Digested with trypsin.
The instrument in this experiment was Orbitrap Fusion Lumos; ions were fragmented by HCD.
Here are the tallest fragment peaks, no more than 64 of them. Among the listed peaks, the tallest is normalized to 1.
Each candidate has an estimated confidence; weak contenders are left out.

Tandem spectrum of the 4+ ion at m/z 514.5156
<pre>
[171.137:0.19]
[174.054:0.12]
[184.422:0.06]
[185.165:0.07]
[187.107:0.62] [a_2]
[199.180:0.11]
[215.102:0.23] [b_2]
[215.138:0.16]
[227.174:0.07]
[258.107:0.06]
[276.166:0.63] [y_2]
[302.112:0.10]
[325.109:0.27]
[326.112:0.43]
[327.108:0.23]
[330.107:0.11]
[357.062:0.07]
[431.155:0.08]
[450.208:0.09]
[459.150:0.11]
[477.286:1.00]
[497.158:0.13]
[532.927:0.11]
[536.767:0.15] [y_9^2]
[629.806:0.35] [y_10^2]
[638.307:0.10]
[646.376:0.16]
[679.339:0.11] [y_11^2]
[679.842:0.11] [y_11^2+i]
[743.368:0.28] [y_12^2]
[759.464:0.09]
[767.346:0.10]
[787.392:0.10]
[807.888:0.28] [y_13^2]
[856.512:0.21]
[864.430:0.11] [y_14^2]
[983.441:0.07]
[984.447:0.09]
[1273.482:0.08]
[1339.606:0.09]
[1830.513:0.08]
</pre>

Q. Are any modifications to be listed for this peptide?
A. Modifications to report: none.

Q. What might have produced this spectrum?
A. DVLLEQVWGYRHPADTR
Probability correct: 99%